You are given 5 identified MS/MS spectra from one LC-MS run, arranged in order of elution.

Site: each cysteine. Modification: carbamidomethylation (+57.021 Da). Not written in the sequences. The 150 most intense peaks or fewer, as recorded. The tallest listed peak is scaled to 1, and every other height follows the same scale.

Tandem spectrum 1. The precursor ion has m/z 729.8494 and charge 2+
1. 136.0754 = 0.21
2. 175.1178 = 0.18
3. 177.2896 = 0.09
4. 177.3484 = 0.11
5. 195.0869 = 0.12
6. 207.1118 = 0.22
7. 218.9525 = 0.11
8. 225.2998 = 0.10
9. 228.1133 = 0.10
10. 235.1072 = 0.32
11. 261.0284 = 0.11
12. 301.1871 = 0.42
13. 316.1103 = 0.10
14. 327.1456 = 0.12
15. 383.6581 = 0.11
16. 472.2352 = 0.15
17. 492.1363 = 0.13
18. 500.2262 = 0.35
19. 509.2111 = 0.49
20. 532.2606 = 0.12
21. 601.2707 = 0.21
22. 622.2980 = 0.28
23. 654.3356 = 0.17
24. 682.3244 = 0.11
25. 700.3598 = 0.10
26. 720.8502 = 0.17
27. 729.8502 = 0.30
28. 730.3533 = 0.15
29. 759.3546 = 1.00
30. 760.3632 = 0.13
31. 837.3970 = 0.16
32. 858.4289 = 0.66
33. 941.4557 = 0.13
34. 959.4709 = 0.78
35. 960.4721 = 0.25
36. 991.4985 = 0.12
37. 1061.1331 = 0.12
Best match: YAAGHTVHLSSCR
Confidence: 99%
Bond coverage: 7 of 12
Assignments: 136.0754: imm Y | 175.1178: y1 | 195.0869: int(GH) | 207.1118: a2 | 235.1072: b2 | 500.2262: b5 | 509.2111: y4 | 601.2707: b6 | 622.2980: y5 | 682.3244: b7-H2O | 720.8502: precursor-H2O 2+ | 729.8502: precursor 2+ | 730.3533: precursor 2+ M+1 | 759.3546: y6 | 760.3632: y6 M+1 | 837.3970: b8 | 858.4289: y7 | 941.4557: y8-H2O | 959.4709: y8 | 960.4721: y8 M+1

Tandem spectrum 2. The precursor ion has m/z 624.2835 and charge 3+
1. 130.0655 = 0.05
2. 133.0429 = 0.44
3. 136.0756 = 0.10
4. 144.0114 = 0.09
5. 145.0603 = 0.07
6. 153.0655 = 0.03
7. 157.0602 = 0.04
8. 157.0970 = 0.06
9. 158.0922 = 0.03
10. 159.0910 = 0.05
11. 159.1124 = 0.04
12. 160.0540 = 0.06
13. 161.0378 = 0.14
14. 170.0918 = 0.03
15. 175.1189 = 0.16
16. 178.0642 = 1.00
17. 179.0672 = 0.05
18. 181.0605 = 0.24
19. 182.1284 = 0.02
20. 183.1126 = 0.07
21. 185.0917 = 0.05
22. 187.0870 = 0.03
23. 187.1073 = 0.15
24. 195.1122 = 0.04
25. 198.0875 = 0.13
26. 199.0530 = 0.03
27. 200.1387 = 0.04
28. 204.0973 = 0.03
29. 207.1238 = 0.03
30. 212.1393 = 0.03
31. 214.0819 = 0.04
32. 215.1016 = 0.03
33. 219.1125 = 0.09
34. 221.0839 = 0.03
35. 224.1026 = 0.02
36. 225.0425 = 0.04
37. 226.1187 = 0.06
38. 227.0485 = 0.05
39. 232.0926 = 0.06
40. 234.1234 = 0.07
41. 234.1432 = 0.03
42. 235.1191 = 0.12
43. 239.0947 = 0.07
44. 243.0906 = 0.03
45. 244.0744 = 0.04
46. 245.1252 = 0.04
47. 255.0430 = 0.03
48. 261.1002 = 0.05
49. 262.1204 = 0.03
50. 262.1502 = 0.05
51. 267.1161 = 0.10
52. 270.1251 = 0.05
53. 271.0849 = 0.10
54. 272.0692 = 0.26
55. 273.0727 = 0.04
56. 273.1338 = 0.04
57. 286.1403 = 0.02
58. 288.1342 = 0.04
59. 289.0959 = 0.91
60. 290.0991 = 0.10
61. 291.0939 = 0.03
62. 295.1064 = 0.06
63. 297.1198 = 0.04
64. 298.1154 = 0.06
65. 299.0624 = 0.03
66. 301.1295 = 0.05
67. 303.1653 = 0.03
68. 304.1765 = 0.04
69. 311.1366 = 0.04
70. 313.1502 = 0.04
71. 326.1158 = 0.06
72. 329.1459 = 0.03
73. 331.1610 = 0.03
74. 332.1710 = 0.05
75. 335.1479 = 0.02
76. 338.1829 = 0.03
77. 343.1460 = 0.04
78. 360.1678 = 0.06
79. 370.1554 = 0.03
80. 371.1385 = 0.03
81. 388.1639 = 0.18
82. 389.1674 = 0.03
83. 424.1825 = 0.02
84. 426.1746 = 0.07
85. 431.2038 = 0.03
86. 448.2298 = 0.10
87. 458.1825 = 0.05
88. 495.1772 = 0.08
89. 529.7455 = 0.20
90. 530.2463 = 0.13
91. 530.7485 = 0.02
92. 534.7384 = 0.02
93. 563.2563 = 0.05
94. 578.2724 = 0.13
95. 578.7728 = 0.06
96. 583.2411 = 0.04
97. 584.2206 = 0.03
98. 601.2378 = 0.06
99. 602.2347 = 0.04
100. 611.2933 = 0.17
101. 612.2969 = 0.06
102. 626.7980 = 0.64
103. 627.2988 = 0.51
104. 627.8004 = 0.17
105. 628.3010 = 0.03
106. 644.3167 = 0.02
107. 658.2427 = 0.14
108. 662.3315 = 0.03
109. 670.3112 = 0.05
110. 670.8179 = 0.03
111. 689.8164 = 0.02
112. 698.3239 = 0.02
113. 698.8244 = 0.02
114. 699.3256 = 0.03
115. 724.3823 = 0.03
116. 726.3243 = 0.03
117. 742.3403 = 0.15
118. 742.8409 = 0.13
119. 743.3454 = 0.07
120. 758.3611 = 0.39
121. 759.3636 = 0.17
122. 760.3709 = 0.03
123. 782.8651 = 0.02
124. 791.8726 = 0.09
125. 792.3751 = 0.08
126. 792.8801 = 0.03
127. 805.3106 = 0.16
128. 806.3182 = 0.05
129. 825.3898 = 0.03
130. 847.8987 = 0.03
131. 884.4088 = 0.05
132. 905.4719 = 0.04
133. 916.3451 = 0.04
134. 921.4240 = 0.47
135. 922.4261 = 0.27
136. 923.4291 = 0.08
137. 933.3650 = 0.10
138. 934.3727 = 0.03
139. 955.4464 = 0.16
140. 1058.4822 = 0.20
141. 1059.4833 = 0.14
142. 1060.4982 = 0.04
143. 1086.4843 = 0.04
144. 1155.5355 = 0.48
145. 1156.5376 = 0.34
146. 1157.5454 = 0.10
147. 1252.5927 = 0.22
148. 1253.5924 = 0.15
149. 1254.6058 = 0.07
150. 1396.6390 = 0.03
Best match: CQVSGSPPHYFYWSR
Confidence: 99%
Bond coverage: 13 of 14
Assignments: 133.0429: a1 | 136.0756: imm Y | 145.0603: int(SG) | 157.0970: int(SP-CO) | 158.0922: y1-NH3 | 159.0910: imm W | 159.1124: int(VS-CO) | 175.1189: y1 | 185.0917: int(SP) | 187.1073: int(VS) | 195.1122: int(PP) | 207.1238: int(PH-CO) | 214.0819: int(SGS-H2O) | 232.0926: int(SGS) | 235.1191: int(PH) | 245.1252: y2-NH3 | 261.1002: a2 | 262.1502: y2 | 271.0849: b2-H2O | 272.0692: b2-NH3 | 273.0727: b2-NH3 M+1 | 273.1338: int(HY-CO) | 289.0959: b2 | 290.0991: b2 M+1 | 301.1295: int(HY) | 311.1366: int(YF) | 329.1459: int(SGSP) | 331.1610: int(VSGS) | 332.1710: int(PPH) | 360.1678: a3 | 370.1554: b3-H2O | 371.1385: b3-NH3 | 388.1639: b3 | 389.1674: b3 M+1 | 431.2038: y3-NH3 | 448.2298: y3 | 529.7455: y7 2+ | 530.2463: y7 2+ M+1 | 530.7485: y7 2+ M+2 | 578.2724: y8 2+ | 578.7728: y8 2+ M+1 | 601.2378: b6-H2O | 611.2933: y4 | 612.2969: y4 M+1 | 626.7980: y9 2+ | 627.2988: y9 2+ M+1 | 627.8004: y9 2+ M+2 | 628.3010: y9 2+ M+3 | 670.3112: y10 2+ | 670.8179: y10 2+ M+1 | 689.8164: y11-H2O 2+ | 698.8244: y11 2+ | 699.3256: y11 2+ M+1 | 742.3403: y12 2+ | 742.8409: y12 2+ M+1 | 743.3454: y12 2+ M+2 | 758.3611: y5 | 759.3636: y5 M+1 | 760.3709: y5 M+2 | 782.8651: y13-H2O 2+ | 791.8726: y13 2+ | 792.3751: y13 2+ M+1 | 792.8801: y13 2+ M+2 | 921.4240: y6 | 922.4261: y6 M+1 | 923.4291: y6 M+2 | 1058.4822: y7 | 1059.4833: y7 M+1 | 1155.5355: y8 | 1156.5376: y8 M+1 | 1157.5454: y8 M+2 | 1252.5927: y9 | 1253.5924: y9 M+1 | 1254.6058: y9 M+2 | 1396.6390: y11
Probable second peptide in the scan: YMACCLLYR/2 at m/z 625.28, with 338.1829: y2 | 724.3823: y5 | 884.4088: y6 | 955.4464: y7 | 1086.4843: y8

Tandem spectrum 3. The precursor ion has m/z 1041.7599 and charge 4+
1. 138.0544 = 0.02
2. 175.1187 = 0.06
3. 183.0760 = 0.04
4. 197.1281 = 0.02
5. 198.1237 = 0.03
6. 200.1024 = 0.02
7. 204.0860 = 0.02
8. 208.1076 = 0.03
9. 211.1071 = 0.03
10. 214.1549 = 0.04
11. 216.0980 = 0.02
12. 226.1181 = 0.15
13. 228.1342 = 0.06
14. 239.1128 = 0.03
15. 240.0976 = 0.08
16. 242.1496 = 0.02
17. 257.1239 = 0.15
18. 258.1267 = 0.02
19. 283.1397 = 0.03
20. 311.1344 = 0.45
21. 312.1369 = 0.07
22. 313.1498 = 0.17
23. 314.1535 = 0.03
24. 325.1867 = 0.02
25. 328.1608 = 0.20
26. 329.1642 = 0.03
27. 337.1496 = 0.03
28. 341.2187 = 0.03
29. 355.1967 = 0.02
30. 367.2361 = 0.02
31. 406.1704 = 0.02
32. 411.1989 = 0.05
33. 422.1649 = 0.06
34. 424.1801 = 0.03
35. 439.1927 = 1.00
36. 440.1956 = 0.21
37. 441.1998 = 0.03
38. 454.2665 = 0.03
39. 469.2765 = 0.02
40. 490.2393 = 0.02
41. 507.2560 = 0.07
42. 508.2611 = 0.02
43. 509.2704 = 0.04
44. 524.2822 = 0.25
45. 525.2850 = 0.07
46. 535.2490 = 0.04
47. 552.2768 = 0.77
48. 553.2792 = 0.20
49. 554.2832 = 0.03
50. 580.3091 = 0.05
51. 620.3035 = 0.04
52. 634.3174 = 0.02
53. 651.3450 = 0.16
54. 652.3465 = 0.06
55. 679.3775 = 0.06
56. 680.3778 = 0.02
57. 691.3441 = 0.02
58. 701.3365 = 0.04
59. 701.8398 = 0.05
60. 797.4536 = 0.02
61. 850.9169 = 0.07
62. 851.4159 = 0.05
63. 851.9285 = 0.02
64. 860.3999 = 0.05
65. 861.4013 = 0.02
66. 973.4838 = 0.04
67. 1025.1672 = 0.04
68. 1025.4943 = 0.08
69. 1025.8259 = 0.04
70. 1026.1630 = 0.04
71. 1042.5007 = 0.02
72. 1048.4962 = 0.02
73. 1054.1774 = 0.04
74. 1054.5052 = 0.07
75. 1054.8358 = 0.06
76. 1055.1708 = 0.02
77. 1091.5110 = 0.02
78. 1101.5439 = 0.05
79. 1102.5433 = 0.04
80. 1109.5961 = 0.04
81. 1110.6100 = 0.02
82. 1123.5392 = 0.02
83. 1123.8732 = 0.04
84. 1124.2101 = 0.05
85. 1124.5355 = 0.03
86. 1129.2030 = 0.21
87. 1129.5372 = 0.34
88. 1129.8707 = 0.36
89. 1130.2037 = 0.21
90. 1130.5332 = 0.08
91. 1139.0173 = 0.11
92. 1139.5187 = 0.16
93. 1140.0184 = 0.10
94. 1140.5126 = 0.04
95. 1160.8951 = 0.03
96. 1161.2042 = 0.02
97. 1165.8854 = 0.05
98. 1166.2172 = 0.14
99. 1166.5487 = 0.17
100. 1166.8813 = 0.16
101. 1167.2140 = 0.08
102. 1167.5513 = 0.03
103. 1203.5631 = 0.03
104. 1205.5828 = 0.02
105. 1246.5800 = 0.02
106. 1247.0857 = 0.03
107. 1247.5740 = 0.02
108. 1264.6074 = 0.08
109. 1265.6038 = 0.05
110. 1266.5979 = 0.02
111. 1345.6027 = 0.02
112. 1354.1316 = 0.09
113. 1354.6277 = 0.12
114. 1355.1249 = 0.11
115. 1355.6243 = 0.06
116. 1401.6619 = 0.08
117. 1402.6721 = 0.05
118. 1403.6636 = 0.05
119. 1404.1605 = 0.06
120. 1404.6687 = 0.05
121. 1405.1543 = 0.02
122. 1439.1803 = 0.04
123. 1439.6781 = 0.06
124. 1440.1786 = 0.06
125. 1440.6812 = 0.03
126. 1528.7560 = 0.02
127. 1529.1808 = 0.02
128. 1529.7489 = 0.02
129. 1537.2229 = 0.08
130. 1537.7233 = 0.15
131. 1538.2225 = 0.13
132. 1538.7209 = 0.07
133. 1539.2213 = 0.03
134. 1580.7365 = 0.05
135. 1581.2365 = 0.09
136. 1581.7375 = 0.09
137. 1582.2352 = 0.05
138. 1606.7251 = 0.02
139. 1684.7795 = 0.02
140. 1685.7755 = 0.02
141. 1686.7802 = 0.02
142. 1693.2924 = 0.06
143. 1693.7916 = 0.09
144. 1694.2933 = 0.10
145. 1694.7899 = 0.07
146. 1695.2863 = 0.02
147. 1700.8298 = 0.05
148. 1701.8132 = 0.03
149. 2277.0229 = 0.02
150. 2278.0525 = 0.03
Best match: (-17.03)-QAQQIVQPQSPVAVSQSKPGCFDNGKHYQINQQWER
Confidence: 99%
Bond coverage: 21 of 35
Assignments: 175.1187: y1 | 183.0760: b2 | 197.1281: int(PV) | 198.1237: int(QP-CO) | 200.1024: int(AQ) | 214.1549: int(QI-CO) | 216.0980: int(QS) | 226.1181: int(QP) | 228.1342: int(VQ) | 242.1496: int(QI) | 257.1239: int(QQ) | 258.1267: int(QQ) M+1 | 283.1397: a3 | 311.1344: b3 | 312.1369: b3 M+1 | 313.1498: int(PQS) | 314.1535: int(PQS) M+1 | 325.1867: int(VQP) | 328.1608: int(AQQ) | 329.1642: int(AQQ) M+1 | 341.2187: int(QIV) | 355.1967: int(SPVA) | 367.2361: int(PVAV) | 411.1989: a4 | 422.1649: b4-NH3 | 439.1927: b4 | 440.1956: b4 M+1 | 441.1998: b4 M+2 | 454.2665: int(PVAVS) | 469.2765: int(QQIV) | 490.2393: y3 | 509.2704: int(PQSPV) | 524.2822: a5 | 525.2850: a5 M+1 | 535.2490: b5-NH3 | 552.2768: b5 | 553.2792: b5 M+1 | 554.2832: b5 M+2 | 580.3091: int(PQSPVA) | 634.3174: b6-NH3 | 651.3450: b6 | 652.3465: b6 M+1 | 701.3365: y10 2+ | 701.8398: y10 2+ M+1 | 850.9169: y13 2+ | 851.4159: y13 2+ M+1 | 860.3999: y6 | 861.4013: y6 M+1 | 973.4838: y7 | 1025.1672: y26 3+ | 1025.4943: y26 3+ M+1 | 1025.8259: y26 3+ M+2 | 1026.1630: y26 3+ M+3 | 1054.1774: y27 3+ | 1054.5052: y27 3+ M+1 | 1054.8358: y27 3+ M+2 | 1055.1708: y27 3+ M+3 | 1101.5439: y8 | 1102.5433: y8 M+1 | 1129.2030: y29 3+ | 1129.5372: y29 3+ M+1 | 1129.8707: y29 3+ M+2 | 1130.2037: y29 3+ M+3 | 1139.0173: y18 2+ | 1139.5187: y18 2+ M+1 | 1140.0184: y18 2+ M+2 | 1140.5126: y18 2+ M+3 | 1246.5800: y20 2+ | 1247.0857: y20 2+ M+1 | 1264.6074: y9 | 1265.6038: y9 M+1 | 1266.5979: y9 M+2 | 1345.6027: y22-NH3 2+ | 1354.1316: y22 2+ | 1354.6277: y22 2+ M+1 | 1355.1249: y22 2+ M+2 | 1355.6243: y22 2+ M+3 | 1401.6619: y10 | 1402.6721: y10 M+1 | 1403.6636: y10 M+2 | 1404.6687: y10 M+3 | 1439.1803: y24 2+ | 1439.6781: y24 2+ M+1 | 1440.1786: y24 2+ M+2 | 1440.6812: y24 2+ M+3 | 1529.7489: y11 | 1537.2229: y26 2+ | 1537.7233: y26 2+ M+1 | 1538.2225: y26 2+ M+2 | 1538.7209: y26 2+ M+3 | 1580.7365: y27 2+ | 1581.2365: y27 2+ M+1 | 1581.7375: y27 2+ M+2 | 1582.2352: y27 2+ M+3 | 1684.7795: y29-NH3 2+ | 1693.2924: y29 2+ | 1693.7916: y29 2+ M+1 | 1694.2933: y29 2+ M+2 | 1694.7899: y29 2+ M+3 | 1700.8298: y13 | 2277.0229: y18

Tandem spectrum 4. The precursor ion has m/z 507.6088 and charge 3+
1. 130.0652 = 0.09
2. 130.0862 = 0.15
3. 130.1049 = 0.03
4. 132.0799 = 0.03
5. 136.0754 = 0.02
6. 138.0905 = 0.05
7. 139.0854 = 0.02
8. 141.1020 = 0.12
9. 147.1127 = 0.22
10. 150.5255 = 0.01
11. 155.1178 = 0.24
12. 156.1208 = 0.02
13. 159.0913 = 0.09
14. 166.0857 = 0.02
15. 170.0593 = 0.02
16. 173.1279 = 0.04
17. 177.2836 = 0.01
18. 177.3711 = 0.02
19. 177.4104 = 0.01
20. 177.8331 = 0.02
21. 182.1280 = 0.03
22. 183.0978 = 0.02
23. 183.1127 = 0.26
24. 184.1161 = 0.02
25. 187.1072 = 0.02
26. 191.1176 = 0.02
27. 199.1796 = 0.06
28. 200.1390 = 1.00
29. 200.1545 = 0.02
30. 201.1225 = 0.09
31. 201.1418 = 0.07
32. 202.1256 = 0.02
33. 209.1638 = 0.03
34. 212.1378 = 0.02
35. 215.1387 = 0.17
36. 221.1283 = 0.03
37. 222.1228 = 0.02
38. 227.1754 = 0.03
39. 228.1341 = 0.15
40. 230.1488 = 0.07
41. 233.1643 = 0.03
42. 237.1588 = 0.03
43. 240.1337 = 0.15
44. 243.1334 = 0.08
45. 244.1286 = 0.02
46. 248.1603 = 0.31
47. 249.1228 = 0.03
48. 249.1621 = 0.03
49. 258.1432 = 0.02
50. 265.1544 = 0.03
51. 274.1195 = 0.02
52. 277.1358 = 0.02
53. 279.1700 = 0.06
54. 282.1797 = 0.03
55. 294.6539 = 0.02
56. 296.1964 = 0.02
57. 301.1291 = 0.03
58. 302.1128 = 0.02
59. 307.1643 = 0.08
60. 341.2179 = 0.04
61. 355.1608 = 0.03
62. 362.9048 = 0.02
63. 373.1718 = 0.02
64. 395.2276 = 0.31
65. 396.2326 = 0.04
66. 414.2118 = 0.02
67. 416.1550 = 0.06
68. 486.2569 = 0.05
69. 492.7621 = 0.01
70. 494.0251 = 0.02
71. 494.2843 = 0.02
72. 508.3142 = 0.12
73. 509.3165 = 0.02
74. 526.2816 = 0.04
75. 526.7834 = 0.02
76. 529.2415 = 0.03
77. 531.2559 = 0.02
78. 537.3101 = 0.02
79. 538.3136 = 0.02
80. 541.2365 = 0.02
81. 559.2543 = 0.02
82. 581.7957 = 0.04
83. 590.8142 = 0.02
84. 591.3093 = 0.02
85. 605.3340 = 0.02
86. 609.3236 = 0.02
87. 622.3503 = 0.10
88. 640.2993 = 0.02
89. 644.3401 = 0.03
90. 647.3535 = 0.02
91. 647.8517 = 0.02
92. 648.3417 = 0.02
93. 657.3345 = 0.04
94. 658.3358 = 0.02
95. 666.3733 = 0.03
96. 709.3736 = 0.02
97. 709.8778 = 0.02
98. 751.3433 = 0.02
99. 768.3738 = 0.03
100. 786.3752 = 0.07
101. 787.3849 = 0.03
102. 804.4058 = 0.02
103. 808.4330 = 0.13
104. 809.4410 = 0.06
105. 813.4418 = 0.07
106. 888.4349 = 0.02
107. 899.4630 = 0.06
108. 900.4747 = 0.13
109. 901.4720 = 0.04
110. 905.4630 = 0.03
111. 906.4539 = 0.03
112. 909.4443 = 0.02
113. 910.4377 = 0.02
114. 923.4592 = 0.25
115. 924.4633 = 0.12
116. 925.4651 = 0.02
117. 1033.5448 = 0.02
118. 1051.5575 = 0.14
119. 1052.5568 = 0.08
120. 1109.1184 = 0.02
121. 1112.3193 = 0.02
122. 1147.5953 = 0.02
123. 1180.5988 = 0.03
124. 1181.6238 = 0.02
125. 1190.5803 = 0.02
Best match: NLLEKDWNIFTK
Confidence: 99%
Bond coverage: 9 of 11
Assignments: 130.0862: y1-NH3 | 147.1127: y1 | 159.0913: imm W | 199.1796: int(LL-CO) | 200.1390: a2 | 201.1418: a2 M+1 | 215.1387: int(LE-CO) | 221.1283: int(FT-CO) | 227.1754: int(LL) | 228.1341: b2 | 230.1488: y2-H2O | 240.1337: int(EK-H2O) | 243.1334: int(LE) | 244.1286: int(KD) | 248.1603: y2 | 249.1228: int(FT) | 249.1621: y2 M+1 | 258.1432: int(EK) | 274.1195: int(DW-CO) | 301.1291: int(WN) | 302.1128: int(DW) | 341.2179: b3 | 355.1608: int(EKD-H2O) | 373.1718: int(EKD) | 395.2276: y3 | 396.2326: y3 M+1 | 414.2118: int(WNI) | 416.1550: int(DWN) | 486.2569: int(LEKD) | 526.2816: y8 2+ | 526.7834: y8 2+ M+1 | 529.2415: int(DWNI) | 559.2543: int(EKDW) | 581.7957: y9-H2O 2+ | 605.3340: y5-NH3 | 622.3503: y5 | 808.4330: y6 | 809.4410: y6 M+1 | 899.4630: b7 | 923.4592: y7 | 924.4633: y7 M+1 | 925.4651: y7 M+2 | 1033.5448: y8-H2O | 1051.5575: y8 | 1052.5568: y8 M+1 | 1180.5988: y9

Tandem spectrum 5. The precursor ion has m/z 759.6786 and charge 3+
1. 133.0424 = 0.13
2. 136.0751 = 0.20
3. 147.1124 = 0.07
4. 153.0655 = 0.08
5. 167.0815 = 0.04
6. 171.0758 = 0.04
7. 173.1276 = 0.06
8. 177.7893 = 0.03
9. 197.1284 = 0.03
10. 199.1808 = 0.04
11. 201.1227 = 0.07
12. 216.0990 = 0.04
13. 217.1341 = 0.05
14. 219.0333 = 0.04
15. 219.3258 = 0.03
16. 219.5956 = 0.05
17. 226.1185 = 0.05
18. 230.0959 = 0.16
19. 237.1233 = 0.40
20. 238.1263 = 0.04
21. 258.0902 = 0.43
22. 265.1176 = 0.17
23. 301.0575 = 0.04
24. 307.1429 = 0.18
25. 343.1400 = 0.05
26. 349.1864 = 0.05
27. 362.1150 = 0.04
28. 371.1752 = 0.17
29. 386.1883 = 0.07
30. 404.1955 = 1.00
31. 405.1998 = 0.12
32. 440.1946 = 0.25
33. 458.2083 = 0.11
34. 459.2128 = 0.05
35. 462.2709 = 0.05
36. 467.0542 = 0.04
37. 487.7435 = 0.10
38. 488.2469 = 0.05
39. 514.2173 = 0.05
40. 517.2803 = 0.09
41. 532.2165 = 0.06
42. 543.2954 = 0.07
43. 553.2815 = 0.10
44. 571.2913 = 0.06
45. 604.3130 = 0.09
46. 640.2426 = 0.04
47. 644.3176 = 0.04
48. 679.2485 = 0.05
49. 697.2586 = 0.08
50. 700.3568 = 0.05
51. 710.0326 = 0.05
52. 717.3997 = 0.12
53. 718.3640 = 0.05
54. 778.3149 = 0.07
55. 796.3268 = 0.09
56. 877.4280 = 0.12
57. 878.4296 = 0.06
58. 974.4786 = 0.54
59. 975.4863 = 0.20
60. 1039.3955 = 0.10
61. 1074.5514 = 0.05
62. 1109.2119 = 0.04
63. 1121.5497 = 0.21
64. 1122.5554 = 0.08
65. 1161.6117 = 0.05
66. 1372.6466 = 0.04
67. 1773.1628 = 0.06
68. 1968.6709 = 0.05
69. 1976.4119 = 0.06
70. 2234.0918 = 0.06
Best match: TYSAGCGVCTVFPCLSIPCK
Confidence: 99%
Bond coverage: 13 of 19
Assignments: 133.0424: imm C(cam) | 136.0751: imm Y | 147.1124: y1 | 173.1276: int(TV-CO) | 201.1227: int(TV) | 216.0990: int(SAG) | 230.0959: int(PC-CO) | 237.1233: a2 | 238.1263: a2 M+1 | 258.0902: int(PC) | 265.1176: b2 | 307.1429: y2 | 371.1752: int(PCL) | 386.1883: y3-H2O | 404.1955: y3 | 405.1998: y3 M+1 | 458.2083: int(PCLS) | 459.2128: int(PCLS) M+1 | 487.7435: y8 2+ | 488.2469: y8 2+ M+1 | 517.2803: y4 | 571.2913: int(PCLSI) | 604.3130: y5 | 640.2426: b6 | 679.2485: b7-H2O | 697.2586: b7 | 717.3997: y6 | 778.3149: b8-H2O | 796.3268: b8 | 877.4280: y7 | 878.4296: y7 M+1 | 974.4786: y8 | 975.4863: y8 M+1 | 1039.3955: b10-H2O | 1121.5497: y9 | 1122.5554: y9 M+1

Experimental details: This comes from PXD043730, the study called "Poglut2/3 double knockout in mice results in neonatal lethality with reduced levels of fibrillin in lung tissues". The analysed material came from Mus musculus. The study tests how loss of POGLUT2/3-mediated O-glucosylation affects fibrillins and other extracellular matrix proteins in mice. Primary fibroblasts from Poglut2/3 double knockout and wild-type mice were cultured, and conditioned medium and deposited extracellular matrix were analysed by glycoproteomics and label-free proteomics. Proteins were subjected to digestion with trypsin. Acquisition details: instrument Q Exactive, fragmentation HCD.